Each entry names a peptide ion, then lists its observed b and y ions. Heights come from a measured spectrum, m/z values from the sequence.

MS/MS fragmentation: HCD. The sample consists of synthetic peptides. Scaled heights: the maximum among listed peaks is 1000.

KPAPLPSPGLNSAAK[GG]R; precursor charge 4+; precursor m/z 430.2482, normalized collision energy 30
175.12   110 y1
209.13   10 y2²⁺
226.15   70 b2
244.65   20 y3²⁺
280.17   20 y4²⁺
297.19   250 b3
302.69   30 b6²⁺
343.19   20 y9³⁺
346.21   30 b7²⁺
380.71   30 y6²⁺
394.24   340 b4
417.26   130 y2
488.29   560 y3
507.33   1000 b5
514.29   800 y9²⁺
515.29   80 b15³⁺
557.80   120 y10²⁺
559.33   220 y4
606.33   60 y11²⁺
646.36   280 y5
691.41   90 b7
760.41   270 y6
845.49   30 b9
873.49   70 y7
930.51   170 y8
1027.56   40 y9

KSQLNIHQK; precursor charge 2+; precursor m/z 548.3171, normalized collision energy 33
147.11   778 y1
216.13   167 b2
275.17   389 y2
411.24   305 b7²⁺
412.23   583 y3
457.28   56 b4
475.26   417 b8²⁺
484.27   361 y8²⁺
525.31   111 y4
571.32   111 b5
639.36   305 y5
684.40   250 b6
752.44   250 y6
821.46   639 b7
880.50   222 y7
949.52   222 b8
967.53   1000 y8

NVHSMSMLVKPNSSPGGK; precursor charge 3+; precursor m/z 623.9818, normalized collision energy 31
147.11   50 y1
204.13   60 y2
214.12   40 b2
261.16   40 y3
351.18   140 b3
358.21   340 y4
372.19   190 y8²⁺
436.24   160 y9²⁺
438.21   70 b4
445.24   50 y5
485.77   20 y10²⁺
532.27   60 y6
542.31   20 y11²⁺
569.25   40 b5
607.83   20 y12²⁺
646.32   80 y7
651.35   60 y13²⁺
656.28   100 b6
716.87   90 y14²⁺
743.37   1000 y8
760.38   310 y15²⁺
787.32   150 b7
828.91   310 y16²⁺
871.46   210 y9
900.41   220 b8
970.53   100 y10
999.48   110 b9
1083.62   40 y11
1214.66   10 y12
1301.69   20 y13
1432.73   10 y14

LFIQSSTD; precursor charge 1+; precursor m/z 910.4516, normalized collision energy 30
235.09   90 y2
261.16   1000 b2
322.12   30 y3
374.24   240 b3
409.16   50 y4
502.30   120 b4
537.22   120 y5
589.33   80 b5
650.30   60 y6

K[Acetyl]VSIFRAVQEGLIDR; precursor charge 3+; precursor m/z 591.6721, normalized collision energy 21
270.18   140 b2
357.21   20 b3
403.23   20 y3
415.72   10 y7²⁺
422.76   30 b7²⁺
472.29   60 b8²⁺
516.31   30 y4
536.32   50 b9²⁺
573.34   40 y5
578.83   20 y10²⁺
600.84   40 b10²⁺
629.35   20 b11²⁺
652.36   70 y11²⁺
702.38   40 y6
708.90   80 y12²⁺
752.42   1000 y13²⁺
801.95   60 y14²⁺
830.44   50 y7
943.57   20 b8

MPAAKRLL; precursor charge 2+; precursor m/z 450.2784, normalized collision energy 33
229.10   50 b2
265.19   10 y4²⁺
300.14   100 b3
300.71   30 y5²⁺
336.23   130 y6²⁺
371.17   20 b4
384.76   1000 y7²⁺
401.29   130 y3
529.38   180 y4
600.42   440 y5
671.46   690 y6
768.51   600 y7

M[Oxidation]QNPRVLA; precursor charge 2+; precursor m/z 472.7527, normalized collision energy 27
203.14   160 y2
276.10   460 b2
322.15   130 b5²⁺
371.69   280 b6²⁺
390.14   250 b3
428.23   270 b7²⁺
458.31   40 y4
555.36   1000 y5
643.30   60 b5
669.40   900 y6
742.37   350 b6
797.46   140 y7
855.45   70 b7

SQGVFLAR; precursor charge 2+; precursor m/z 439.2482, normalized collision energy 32
175.12   110 y1
216.10   260 b2
246.16   60 y2
273.12   130 b3
359.24   90 y3
506.31   380 y4
605.38   100 y5
662.40   1000 y6

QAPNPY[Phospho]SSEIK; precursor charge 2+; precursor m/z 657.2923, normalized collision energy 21
147.11   20 y1
200.10   70 b2
260.20   30 y2
411.20   20 b4
452.20   110 y7²⁺
557.74   1000 y9²⁺
563.30   10 y5
593.26   30 y10²⁺
903.39   250 y7
1017.43   30 y8
1054.39   10 b9
1114.48   150 y9

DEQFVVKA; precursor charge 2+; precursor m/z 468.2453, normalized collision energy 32
218.15   1000 y2
245.08   550 b2
317.22   450 y3
346.21   90 y6²⁺
373.14   390 b3
416.29   280 y4
520.20   240 b4
563.36   380 y5
619.27   70 b5
691.41   210 y6

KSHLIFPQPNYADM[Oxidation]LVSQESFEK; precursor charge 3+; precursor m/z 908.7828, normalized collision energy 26
147.11   120 y1
276.16   90 y2
423.22   110 y3
466.28   100 b4
476.27   80 b8²⁺
510.26   160 y4
579.36   560 b5
581.82   180 b10²⁺
639.30   150 y5
663.35   190 b11²⁺
698.87   180 b12²⁺
726.43   420 b6
756.39   180 b13²⁺
767.36   160 y6
781.86   80 y13²⁺
829.90   170 b14²⁺
854.39   1000 y7
886.45   210 b15²⁺
935.98   160 b16²⁺
951.54   630 b8
953.46   440 y8
999.96   110 y17²⁺
1066.54   170 y9
1073.49   230 y18²⁺
1213.58   170 y10
1328.60   210 y11
1399.64   170 y12

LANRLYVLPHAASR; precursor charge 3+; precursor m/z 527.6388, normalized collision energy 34
175.12   90 y1
185.13   20 b2
262.15   30 y2
271.15   450 y5²⁺
284.68   20 b5²⁺
319.67   720 y6²⁺
333.19   140 y3
366.21   100 b6²⁺
376.21   60 y7²⁺
404.23   620 y4
415.75   60 b7²⁺
455.27   50 b4
472.29   20 b8²⁺
520.82   20 b9²⁺
541.28   410 y5
568.36   70 b5
589.35   30 b10²⁺
638.34   1000 y6
660.38   10 b12²⁺
698.89   40 y12²⁺
731.42   300 b6
734.41   70 y13²⁺
751.42   80 y7
830.49   520 b7
850.49   20 y8
943.57   320 b8

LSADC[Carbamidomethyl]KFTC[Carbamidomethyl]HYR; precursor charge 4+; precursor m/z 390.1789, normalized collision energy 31
175.12   370 y1
201.12   160 b2
238.12   110 y3²⁺
318.14   100 y4²⁺
338.18   490 y2
368.66   110 y5²⁺
391.18   220 y8³⁺
429.52   130 y9³⁺
442.20   170 y6²⁺
453.20   50 y10³⁺
475.24   430 y3
482.21   40 y11³⁺
506.25   360 y7²⁺
586.26   400 y8²⁺
635.27   530 y4
643.77   410 y9²⁺
679.29   60 y10²⁺
736.32   700 y5
883.39   1000 y6
1011.48   170 y7

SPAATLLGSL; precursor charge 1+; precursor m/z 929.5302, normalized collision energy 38
132.10   38 y1
185.09   600 b2
219.13   200 y2
256.13   1000 b3
276.16   38 y3
327.17   612 b4
428.21   550 b5
541.30   200 b6
654.38   25 b7